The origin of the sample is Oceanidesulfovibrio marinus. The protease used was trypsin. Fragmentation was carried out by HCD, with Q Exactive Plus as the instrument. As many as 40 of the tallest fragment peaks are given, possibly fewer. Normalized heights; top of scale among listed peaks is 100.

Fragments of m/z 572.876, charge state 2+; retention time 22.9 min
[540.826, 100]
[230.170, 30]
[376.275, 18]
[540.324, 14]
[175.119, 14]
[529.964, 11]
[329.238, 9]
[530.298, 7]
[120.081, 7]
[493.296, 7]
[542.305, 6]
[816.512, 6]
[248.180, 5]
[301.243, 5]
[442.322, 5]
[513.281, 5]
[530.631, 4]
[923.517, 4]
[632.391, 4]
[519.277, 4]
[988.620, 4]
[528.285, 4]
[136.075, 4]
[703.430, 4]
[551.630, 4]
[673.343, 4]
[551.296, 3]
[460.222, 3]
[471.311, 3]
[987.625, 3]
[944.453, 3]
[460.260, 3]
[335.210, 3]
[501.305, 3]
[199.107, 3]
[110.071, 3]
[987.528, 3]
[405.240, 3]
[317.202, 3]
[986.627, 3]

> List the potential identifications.
#1 [TMT6plex]-VLAGQAK[TMT6plex] (confidence 98%)

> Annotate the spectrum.
230.170 is cleaved tag, 376.275 is y1, 329.238 is b1, 816.512 is y6, 301.243 is a1, 442.322 is b2, 632.391 is y4, 703.430 is y5

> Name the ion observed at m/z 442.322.
What appears at m/z 442.322 is b2, namely the first 2 residues (VL), charge 1+.